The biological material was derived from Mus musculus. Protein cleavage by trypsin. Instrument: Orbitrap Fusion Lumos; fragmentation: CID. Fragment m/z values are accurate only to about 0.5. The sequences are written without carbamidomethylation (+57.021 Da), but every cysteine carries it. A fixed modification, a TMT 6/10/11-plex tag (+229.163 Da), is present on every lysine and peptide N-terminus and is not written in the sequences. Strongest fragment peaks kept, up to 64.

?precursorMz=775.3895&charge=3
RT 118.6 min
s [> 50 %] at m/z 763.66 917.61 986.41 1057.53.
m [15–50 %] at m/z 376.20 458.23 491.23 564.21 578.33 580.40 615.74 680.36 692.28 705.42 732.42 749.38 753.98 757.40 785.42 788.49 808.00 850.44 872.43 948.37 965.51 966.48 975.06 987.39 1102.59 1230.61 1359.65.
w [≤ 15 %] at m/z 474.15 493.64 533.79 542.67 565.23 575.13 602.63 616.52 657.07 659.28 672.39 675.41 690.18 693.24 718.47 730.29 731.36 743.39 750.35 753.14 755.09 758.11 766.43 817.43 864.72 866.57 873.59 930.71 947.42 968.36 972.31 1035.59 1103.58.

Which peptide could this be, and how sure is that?
LEEALSTEGAEDTGNSDK
Reliability: 99%
Next best: -

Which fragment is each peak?
376.20 y1
491.23 y2
578.33 y3
692.28 y4
749.38 y5
850.44 y6
965.51 y7
672.39 b4
785.42 b5
872.43 b6
1102.59 b8
580.40 b9++
1230.61 b10
615.74 b10++
1359.65 b11
680.36 b11++
788.49 b13++
917.61 b16++
975.06 b17++
731.36 y5-H2O
947.42 y7-H2O
948.37 y7-NH3
808.00 b14-H2O++
757.40 a5
693.24 y4 13C
750.35 y5 13C
873.59 b6 13C
966.48 y7 13C
1103.58 b8 13C

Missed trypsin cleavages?
It has none.

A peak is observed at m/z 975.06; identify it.
That peak, m/z 975.06, is b17++: the first 17 residues (LEEALSTEGAEDTGNSD), charge 2+.

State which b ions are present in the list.
b4, b5, b6, b8, b9, b10, b11, b13, b16 and b17.

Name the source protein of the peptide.
Protein phosphatase 1G (Ppm1g, Q61074), residues 519 to 536.